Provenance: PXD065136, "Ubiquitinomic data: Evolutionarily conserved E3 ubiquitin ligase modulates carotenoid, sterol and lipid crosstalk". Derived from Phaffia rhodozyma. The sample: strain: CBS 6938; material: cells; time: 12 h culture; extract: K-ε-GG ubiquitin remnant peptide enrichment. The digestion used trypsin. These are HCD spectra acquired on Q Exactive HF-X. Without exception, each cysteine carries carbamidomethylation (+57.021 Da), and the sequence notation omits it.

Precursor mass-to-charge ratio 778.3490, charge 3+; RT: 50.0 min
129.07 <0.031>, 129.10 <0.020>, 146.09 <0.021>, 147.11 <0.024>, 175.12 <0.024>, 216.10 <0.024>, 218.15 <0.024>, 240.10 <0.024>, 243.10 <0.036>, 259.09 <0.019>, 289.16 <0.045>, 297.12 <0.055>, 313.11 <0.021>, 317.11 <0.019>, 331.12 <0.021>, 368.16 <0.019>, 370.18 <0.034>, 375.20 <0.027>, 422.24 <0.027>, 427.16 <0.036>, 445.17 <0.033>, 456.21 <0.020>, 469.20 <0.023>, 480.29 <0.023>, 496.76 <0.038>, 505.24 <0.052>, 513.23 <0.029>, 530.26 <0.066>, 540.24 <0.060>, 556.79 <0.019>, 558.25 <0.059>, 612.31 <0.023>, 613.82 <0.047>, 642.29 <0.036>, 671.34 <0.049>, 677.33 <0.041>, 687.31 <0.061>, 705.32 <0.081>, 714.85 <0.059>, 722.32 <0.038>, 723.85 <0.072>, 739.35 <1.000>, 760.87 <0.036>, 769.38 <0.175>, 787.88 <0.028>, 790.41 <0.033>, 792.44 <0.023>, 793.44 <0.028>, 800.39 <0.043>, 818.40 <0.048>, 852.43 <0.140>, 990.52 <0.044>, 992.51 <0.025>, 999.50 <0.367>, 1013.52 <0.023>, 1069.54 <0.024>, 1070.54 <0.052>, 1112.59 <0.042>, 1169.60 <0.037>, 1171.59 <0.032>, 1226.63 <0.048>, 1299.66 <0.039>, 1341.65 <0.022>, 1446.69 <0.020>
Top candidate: (ac)-AEEDNSAGAPETEPHFEPVHK - fairly confident, 90%
Modified residues: acetylation on the N-terminus
Formula: C100H145N27O38
Calculated mass: 2332.0244 Da
Error: +0.3 ppm
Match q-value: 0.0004
Source protein: Ran-specific gtpase-activating protein (A0A0F7SY04)
Residues the ladder does not order: A1-E2, E3-A7, G8-A9, P10-E13, P14-E17, P18-H20
Assigned peaks: 129.10 [y1-H2O] | 147.11 [y1] | 243.10 [b2] | 480.29 [y4] | 714.85 [y12-H2O++] | 723.85 [y12++] | 787.88 [y14++] | 990.52 [y8] | 1446.69 [y12]